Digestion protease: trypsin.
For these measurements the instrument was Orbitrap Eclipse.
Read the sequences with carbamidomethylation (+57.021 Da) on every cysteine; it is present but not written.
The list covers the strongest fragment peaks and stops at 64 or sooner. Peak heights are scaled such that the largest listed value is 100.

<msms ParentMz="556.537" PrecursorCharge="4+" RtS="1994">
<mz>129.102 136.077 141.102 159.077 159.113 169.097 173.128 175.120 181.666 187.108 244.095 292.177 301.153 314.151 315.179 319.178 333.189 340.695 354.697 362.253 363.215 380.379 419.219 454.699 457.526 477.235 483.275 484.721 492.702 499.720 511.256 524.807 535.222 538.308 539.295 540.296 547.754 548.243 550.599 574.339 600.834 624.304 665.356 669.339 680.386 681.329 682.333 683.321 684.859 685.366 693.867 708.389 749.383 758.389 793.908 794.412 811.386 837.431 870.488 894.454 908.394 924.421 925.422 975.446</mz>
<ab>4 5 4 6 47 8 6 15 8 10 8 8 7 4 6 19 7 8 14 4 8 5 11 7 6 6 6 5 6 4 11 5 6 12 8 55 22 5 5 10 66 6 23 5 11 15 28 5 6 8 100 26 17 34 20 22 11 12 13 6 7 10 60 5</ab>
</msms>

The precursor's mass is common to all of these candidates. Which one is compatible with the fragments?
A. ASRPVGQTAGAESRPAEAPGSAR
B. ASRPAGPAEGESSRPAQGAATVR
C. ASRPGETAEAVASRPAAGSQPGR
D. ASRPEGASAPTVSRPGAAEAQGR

B.

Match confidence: 99%
Fragment ions:
m/z 175.120: y1
m/z 574.339: y6
m/z 870.488: y9
m/z 600.834: y12^2
m/z 665.356: y13^2
m/z 693.867: y14^2
m/z 758.389: y15^2
m/z 793.908: y16^2
m/z 159.077: b2
m/z 315.179: b3
m/z 483.275: b5
m/z 540.296: b6
m/z 319.178: b7^2
m/z 708.389: b8
m/z 354.697: b8^2
m/z 837.431: b9
m/z 419.219: b9^2
m/z 894.454: b10
m/z 685.366: y7-NH3
m/z 684.859: y14-H2O^2
m/z 749.383: y15-H2O^2
m/z 301.153: internal GAAT
m/z 794.412: y16^2+i